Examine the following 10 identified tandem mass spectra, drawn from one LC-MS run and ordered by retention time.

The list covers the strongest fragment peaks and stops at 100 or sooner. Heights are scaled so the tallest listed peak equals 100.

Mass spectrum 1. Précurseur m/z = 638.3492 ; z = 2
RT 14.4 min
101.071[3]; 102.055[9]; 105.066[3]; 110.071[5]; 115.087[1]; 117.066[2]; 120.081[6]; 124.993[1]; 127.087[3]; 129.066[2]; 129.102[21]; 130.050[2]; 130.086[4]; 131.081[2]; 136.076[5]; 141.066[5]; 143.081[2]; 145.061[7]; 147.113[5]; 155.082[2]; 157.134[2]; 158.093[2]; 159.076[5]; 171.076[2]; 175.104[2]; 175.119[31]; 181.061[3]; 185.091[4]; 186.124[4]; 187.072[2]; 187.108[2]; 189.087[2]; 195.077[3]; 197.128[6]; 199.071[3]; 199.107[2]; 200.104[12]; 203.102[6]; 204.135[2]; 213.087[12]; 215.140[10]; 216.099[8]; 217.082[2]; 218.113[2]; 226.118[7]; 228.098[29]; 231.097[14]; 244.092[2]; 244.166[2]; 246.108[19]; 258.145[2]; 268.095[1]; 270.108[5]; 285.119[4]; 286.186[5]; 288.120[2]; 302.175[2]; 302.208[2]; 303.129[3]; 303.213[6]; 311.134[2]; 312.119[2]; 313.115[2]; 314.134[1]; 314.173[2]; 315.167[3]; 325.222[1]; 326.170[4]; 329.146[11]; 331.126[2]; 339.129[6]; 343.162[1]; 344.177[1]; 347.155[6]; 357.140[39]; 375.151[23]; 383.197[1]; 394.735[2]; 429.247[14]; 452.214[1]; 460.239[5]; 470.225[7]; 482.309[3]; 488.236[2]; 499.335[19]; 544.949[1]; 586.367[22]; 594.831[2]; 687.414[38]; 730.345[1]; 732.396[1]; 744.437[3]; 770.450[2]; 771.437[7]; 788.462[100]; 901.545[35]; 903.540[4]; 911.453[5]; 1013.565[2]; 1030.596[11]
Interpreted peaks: y1 at 175.119, y2 at 303.213, y4 at 499.335, y5 at 586.367, y6 at 687.414, y7 at 788.462, y7 2+ at 394.735, y8 at 901.545, y9 at 1030.596, y11 2+ at 594.831, b2 at 145.061, b3 at 246.108, b4 at 375.151, b5 at 488.236, y1-NH3 at 158.093, y2-NH3 at 286.186, y4-NH3 at 482.309, y7-H2O at 770.450, y7-NH3 at 771.437, y9-NH3 at 1013.565, b3-H2O at 228.098, b4-H2O at 357.140, b5-H2O at 470.225, a2 at 117.066, a3 at 218.113, a4 at 347.155, a5 at 460.239, internal GT-CO at 131.081, internal GT-H2O at 141.066, internal GT at 159.076, internal TS-H2O at 171.076, internal SP at 185.091, internal TS at 189.087, internal PV at 197.128, internal TT at 203.102, internal TE-H2O at 213.087, internal IT at 215.140, internal TE at 231.097, internal GTE-H2O at 270.108, internal GTE at 288.120, internal PVK at 325.222, immonium E at 102.055
Leading candidate: SGTEITTSPVKR
Assignment confidence: almost certain
Alternatives: -
Mods: none | Precursor mass error: +0.6 ppm | Bond coverage: 10 of 11 | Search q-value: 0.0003 | Order taken from the database: P9-V10

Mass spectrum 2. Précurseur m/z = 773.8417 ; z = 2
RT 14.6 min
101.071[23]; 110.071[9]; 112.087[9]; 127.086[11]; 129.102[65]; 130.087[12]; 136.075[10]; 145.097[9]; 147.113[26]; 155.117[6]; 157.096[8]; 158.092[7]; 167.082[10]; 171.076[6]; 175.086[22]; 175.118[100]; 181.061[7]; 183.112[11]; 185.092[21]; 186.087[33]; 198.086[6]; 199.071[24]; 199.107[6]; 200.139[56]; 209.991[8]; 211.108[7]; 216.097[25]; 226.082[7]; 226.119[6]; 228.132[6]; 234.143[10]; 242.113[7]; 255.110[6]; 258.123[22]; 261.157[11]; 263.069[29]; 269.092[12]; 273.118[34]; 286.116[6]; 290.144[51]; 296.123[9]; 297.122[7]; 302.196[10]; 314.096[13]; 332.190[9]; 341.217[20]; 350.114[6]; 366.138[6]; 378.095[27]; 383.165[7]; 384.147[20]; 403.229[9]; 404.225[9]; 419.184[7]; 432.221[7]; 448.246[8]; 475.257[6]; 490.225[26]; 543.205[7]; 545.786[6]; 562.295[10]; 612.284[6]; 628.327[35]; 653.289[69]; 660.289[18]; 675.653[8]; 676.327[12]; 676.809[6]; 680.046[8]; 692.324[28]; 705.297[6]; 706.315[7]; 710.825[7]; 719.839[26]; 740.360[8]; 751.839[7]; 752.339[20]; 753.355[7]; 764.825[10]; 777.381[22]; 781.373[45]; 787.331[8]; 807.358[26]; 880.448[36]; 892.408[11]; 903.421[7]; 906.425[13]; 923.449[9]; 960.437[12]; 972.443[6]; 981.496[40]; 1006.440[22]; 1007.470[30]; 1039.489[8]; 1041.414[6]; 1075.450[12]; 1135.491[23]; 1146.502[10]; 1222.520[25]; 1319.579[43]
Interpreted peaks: y1 at 147.113, y2 at 261.157, y3 at 332.190, y4 at 403.229, y7 at 740.360, y8 at 903.421, y9 at 960.437, y10 at 1075.450, y11 at 1146.502, b2 at 216.097, b3 at 273.118, y1-H2O at 129.102, y1-NH3 at 130.087, b2-H2O at 198.086, b2-NH3 at 199.071, b3-H2O at 255.110, b4-H2O at 383.165, b4-NH3 at 384.147, a1 at 101.071, parent-H2O 2+ at 764.825, immonium Y at 136.075
Leading candidate: QSGQADGYSYSAANK
Assignment confidence: almost certain
Alternatives: -
Mods: none | Precursor mass error: -0.5 ppm | Bond coverage: 11 of 14 | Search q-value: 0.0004 | Order taken from the database: Q1-S2, S9-S11

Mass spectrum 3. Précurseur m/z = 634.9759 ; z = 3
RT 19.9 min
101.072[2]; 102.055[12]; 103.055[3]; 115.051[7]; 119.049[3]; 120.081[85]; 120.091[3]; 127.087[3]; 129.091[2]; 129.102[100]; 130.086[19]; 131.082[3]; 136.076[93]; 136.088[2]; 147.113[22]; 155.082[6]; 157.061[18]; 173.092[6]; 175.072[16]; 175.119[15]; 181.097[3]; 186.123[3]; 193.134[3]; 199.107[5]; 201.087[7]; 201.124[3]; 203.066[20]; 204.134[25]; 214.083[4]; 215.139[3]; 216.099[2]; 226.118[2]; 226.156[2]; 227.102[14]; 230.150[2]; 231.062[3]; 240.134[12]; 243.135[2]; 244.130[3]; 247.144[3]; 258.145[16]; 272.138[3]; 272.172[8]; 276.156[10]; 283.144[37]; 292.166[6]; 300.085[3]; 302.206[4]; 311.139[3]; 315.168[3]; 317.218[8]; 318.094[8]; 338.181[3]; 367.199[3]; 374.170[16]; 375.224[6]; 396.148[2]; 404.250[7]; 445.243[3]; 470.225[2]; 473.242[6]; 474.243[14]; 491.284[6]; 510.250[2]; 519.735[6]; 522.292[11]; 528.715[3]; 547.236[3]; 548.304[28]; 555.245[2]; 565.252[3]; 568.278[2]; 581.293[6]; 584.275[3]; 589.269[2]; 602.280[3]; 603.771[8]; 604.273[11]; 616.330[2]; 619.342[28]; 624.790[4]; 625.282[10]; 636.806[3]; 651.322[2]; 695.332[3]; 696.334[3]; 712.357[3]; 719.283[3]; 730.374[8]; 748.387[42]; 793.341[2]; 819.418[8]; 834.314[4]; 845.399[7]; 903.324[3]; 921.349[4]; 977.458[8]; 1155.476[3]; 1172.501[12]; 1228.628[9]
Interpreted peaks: y1 at 147.113, y2 at 276.156, y3 at 375.224, y4 at 522.292, y6 at 748.387, y8 at 977.458, b2 at 311.139, b4 at 568.278, y1-H2O at 129.102, y1-NH3 at 130.086, y2-H2O at 258.145, y6-H2O at 730.374, y7-H2O at 845.399, a2 at 283.144, internal PEF at 374.170, internal PEFV at 473.242, internal PEFVE at 602.280, immonium E at 102.055, immonium F at 120.081, immonium Y at 136.076
Leading candidate: FYKEETKNDPEFVEK
Assignment confidence: almost certain
Alternatives: -
Mods: none | Precursor mass error: +0.6 ppm | Bond coverage: 8 of 14 | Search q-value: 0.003 | Order taken from the database: F1-Y2, K3-E4, E5-K7, N8-D9, P10-E11
Likely co-fragmented peptide: SDDDSAKDSYAEAGSSLGK [z=3] - b2 at 203.066, y2 at 204.134, y3 at 317.218, b3 at 318.094, y4 at 404.250, y5 at 491.284, y6 at 548.304, y7 at 619.342, b7 at 719.283, y9 at 819.418, b8 at 834.314, b9 at 921.349

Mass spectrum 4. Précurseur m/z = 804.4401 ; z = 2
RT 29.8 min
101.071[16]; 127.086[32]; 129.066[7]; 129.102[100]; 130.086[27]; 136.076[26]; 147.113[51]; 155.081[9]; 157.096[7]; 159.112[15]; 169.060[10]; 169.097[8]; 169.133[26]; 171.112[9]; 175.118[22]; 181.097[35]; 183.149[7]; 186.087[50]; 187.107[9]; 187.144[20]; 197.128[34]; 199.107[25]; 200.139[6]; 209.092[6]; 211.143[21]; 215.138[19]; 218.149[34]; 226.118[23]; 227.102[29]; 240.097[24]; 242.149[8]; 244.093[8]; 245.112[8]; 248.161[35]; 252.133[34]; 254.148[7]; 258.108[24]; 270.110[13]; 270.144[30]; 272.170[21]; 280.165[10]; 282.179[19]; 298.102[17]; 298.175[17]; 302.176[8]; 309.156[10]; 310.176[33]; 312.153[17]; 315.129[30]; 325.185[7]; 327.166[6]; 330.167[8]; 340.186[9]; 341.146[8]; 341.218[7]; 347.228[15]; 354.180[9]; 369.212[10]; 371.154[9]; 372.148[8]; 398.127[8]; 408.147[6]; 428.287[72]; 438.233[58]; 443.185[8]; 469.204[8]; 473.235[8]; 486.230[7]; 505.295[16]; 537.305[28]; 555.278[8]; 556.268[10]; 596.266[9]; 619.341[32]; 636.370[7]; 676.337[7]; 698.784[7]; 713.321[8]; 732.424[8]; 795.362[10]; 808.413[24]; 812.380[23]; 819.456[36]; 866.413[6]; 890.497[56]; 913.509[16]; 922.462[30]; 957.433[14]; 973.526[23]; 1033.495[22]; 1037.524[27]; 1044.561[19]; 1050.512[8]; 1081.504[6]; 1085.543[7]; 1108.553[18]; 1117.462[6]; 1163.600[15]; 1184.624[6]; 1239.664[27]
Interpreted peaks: y1 at 147.113, y2 at 218.149, y4 at 428.287, y9 at 913.509, y12 at 1239.664, b2 at 197.128, b3 at 298.175, b4 at 369.212, y1-H2O at 129.102, y1-NH3 at 130.086, y2-H2O at 200.139, b3-H2O at 280.165, a2 at 169.133, a4 at 341.218, immonium Q at 101.071
Leading candidate: VPTAPTQGNTNVPLAK
Assignment confidence: highly likely
Alternatives: -
Mods: none | Precursor mass error: -1.4 ppm | Bond coverage: 7 of 15 | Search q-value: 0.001 | Order taken from the database: V1-P2, P5-Q7, G8-V12, P13-L14
Likely co-fragmented peptide: ANEQLQNGDVVGAYK [z=2] - b2 at 186.087, y2 at 310.176, b3 at 315.129, y4 at 438.233, b4 at 443.185, y5 at 537.305, b5 at 556.268, y6 at 636.370, y8 at 808.413, y9 at 922.462, y11 at 1163.600

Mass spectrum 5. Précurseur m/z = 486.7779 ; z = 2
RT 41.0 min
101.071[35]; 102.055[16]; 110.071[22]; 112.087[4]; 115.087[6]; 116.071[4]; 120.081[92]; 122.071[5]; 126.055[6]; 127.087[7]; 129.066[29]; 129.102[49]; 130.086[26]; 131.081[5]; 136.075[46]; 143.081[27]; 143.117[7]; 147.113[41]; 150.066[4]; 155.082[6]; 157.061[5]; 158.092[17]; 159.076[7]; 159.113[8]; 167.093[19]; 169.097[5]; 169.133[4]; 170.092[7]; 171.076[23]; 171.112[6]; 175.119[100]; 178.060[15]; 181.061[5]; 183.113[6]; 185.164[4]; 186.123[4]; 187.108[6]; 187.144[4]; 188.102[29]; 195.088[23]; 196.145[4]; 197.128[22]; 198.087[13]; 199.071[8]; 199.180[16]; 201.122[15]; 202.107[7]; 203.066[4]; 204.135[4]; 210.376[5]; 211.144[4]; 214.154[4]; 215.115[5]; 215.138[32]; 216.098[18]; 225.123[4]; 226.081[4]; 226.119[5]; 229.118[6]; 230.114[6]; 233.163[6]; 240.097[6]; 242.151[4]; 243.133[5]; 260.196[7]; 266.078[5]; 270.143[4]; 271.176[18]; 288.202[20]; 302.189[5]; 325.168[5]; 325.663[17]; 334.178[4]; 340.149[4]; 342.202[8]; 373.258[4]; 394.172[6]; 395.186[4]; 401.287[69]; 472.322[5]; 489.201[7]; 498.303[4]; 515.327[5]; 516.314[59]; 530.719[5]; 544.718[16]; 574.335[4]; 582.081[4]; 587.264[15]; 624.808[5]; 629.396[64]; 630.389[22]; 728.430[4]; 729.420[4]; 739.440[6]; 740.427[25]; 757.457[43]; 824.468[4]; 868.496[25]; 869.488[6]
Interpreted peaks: y1 at 175.119, y2 at 288.202, y3 at 401.287, y4 at 516.314, y5 at 629.396, y6 at 757.457, b2 at 216.098, y1-NH3 at 158.092, y2-NH3 at 271.176, y4-H2O at 498.303, y6-H2O at 739.440, y6-NH3 at 740.427, b2-H2O at 198.087, b2-NH3 at 199.071, a2 at 188.102, internal LDL at 342.202, immonium Q at 101.071, immonium R-NH3 at 112.087
Leading candidate: NTQLDLIR
Assignment confidence: almost certain
Alternatives: -
Mods: none | Precursor mass error: +1.3 ppm | Bond coverage: 6 of 7 | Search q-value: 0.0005 | Order taken from the database: N1-T2

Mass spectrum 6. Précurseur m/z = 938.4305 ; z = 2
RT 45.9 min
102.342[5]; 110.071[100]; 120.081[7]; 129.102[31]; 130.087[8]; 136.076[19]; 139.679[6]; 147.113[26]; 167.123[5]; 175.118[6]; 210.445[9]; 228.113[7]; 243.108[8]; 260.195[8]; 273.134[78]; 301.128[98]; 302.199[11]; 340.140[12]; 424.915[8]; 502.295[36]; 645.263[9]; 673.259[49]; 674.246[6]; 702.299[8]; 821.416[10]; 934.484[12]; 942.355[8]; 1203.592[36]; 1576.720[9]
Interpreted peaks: y1 at 147.113, y2 at 260.195, y5 at 502.295, y8 at 821.416, y9 at 934.484, y12 at 1203.592, b2 at 301.128, b6 at 673.259, b9 at 942.355, y1-H2O at 129.102, y1-NH3 at 130.087, b3-H2O at 340.140, a2 at 273.134, a6 at 645.263, internal GGQ at 243.108, immonium H at 110.071, immonium F at 120.081, immonium Y at 136.076
Leading candidate: HYGEGEPGDLGFDGGQLK
Assignment confidence: highly likely
Alternatives: -
Mods: none | Precursor mass error: +1.6 ppm | Bond coverage: 7 of 17 | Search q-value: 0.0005 | Order taken from the database: H1-Y2, G3-E6, P7-D9, G11-D13, G14-Q16

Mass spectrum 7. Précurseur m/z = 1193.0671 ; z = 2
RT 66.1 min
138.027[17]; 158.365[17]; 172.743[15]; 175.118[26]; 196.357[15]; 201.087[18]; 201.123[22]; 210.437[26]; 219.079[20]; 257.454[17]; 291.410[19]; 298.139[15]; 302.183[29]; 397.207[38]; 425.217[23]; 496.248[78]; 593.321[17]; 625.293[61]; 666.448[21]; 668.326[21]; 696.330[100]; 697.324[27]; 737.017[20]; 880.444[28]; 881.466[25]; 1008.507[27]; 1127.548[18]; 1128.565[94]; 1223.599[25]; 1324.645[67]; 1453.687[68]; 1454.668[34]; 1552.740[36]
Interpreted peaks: y1 at 175.118, y3 at 425.217, y4 at 496.248, y5 at 625.293, y6 at 696.330, y8 at 880.444, y9 at 1008.507, y11 at 1223.599, y12 at 1324.645, y13 at 1453.687, y14 at 1552.740, b3-H2O at 298.139, b4-H2O at 397.207, b7-H2O at 668.326, a2 at 201.123, internal AE at 201.087, internal AM(+15.99) at 219.079
Leading candidate: EVSVAEAM(+15.99)VETSQQAIAEASYR
Assignment confidence: almost certain
Alternatives: -
Mods: oxidation on M8 | Precursor mass error: +1.3 ppm | Bond coverage: 11 of 21 | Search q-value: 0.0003 | Order taken from the database: E1-M8, S12-Q13, A15-I16, S20-Y21

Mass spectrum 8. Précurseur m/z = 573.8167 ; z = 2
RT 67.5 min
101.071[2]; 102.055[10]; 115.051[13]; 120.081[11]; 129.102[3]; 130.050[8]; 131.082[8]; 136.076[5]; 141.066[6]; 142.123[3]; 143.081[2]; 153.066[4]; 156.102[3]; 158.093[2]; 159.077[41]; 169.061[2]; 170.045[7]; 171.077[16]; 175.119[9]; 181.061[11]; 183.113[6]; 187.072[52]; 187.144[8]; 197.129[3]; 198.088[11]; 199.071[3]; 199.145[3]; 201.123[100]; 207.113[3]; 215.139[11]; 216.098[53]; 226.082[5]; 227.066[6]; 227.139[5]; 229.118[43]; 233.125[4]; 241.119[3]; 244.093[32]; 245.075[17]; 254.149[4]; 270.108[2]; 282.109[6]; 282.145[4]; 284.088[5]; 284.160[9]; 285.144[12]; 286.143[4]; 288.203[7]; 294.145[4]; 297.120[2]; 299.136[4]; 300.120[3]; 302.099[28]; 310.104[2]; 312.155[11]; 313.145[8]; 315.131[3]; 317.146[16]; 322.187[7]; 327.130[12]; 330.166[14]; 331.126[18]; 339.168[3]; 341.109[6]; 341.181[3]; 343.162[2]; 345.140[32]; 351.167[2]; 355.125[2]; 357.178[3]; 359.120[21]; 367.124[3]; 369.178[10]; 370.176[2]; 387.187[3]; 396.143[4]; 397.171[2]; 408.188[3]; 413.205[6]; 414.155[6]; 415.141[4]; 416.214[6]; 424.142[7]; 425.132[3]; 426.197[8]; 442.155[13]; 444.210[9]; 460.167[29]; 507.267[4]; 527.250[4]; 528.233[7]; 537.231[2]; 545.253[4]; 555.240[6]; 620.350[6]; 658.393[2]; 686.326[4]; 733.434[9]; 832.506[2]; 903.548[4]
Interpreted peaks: y1 at 175.119, y4 at 507.267, y5 at 620.350, y6 at 733.434, y7 at 832.506, y8 at 903.548, b2 at 244.093, b3 at 315.131, y1-NH3 at 158.093, b2-H2O at 226.082, b2-NH3 at 227.066, b3-H2O at 297.120, b4-NH3 at 397.171, a1 at 101.071, a2 at 216.098, immonium F at 120.081
Leading candidate: QDAVLLNFAR
Assignment confidence: almost certain
Alternatives: -
Mods: none | Precursor mass error: -0.4 ppm | Bond coverage: 6 of 9 | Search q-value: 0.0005 | Order taken from the database: Q1-D2, N7-A9

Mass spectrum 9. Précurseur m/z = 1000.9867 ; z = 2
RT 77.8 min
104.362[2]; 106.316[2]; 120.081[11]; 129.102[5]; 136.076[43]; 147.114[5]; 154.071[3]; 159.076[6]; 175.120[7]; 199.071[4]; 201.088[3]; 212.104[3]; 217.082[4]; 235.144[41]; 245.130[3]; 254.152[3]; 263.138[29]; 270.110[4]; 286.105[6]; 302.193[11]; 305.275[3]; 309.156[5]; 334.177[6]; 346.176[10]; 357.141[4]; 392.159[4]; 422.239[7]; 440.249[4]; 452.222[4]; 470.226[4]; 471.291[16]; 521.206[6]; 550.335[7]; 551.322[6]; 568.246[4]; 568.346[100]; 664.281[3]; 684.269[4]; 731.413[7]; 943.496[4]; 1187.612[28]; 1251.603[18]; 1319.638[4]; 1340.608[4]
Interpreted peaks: y1 at 147.114, y4 at 471.291, y5 at 568.346, y6 at 731.413, y10 at 1251.603, b2 at 263.138, b3 at 334.177, y1-H2O at 129.102, y5-NH3 at 551.322, y8-CH4SO at 943.496, y10-CH4SO at 1187.612, b2-H2O at 245.130, a2 at 235.144, internal AS at 159.076, internal SE-H2O at 199.071, internal PN at 212.104, internal SE at 217.082, internal PPN at 309.156, internal PPNL at 422.239, internal PFM(+15.99)E at 521.206, internal PFM(+15.99)EY at 684.269, immonium F at 120.081, immonium Y at 136.076
Leading candidate: YVASESLPFM(+15.99)EYPPNLK
Assignment confidence: highly likely
Alternatives: -
Mods: oxidation on M10 | Precursor mass error: -0.6 ppm | Bond coverage: 7 of 16 | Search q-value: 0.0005 | Order taken from the database: Y1-V2, S4-L7, P8-E11, P14-L16

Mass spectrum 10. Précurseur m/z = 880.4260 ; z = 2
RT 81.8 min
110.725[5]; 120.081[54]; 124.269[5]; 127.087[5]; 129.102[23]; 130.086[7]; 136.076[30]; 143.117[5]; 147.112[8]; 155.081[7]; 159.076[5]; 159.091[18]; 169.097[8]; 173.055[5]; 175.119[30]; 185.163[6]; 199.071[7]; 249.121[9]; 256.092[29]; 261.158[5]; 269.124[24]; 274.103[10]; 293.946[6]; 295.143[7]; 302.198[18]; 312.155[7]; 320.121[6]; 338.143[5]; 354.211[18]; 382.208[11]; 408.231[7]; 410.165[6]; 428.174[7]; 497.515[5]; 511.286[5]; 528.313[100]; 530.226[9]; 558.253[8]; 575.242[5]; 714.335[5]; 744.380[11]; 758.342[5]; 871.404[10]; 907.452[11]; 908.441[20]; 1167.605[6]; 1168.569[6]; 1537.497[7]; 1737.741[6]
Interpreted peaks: y1 at 147.112, y5 at 528.313, y7 at 744.380, y8 at 907.452, y10 at 1167.605, b2 at 173.055, b3 at 274.103, y1-H2O at 129.102, y1-NH3 at 130.086, y5-NH3 at 511.286, b3-H2O at 256.092, b5-H2O at 428.174, b6-H2O at 575.242, internal PG-CO at 127.087, internal PG at 155.081, internal TF at 249.121, internal FL at 261.158, internal PGN at 269.124, internal FF at 295.143, internal PGNI at 382.208, immonium F at 120.081, immonium Y at 136.076
Leading candidate: GDTATFFLYSEPGNIK
Assignment confidence: highly likely
Alternatives: -
Mods: none | Precursor mass error: -5.1 ppm | Bond coverage: 7 of 15 | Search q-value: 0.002 | Order taken from the database: G1-D2, A4-F6, F7-L8, S10-E11, P12-I15

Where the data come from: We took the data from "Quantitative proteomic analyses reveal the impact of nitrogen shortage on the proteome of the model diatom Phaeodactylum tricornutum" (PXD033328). The sample under study is from Phaeodactylum tricornutum. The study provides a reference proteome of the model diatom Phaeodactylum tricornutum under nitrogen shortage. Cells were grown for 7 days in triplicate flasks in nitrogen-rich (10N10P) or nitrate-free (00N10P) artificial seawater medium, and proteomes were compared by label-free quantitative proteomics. Sample conditions: strain: Pt1 CCMP2561; material: cells; time: 7 days. Enzymatic digestion was performed using trypsin. Fragmentation was carried out by HCD, with Q Exactive HF as the instrument.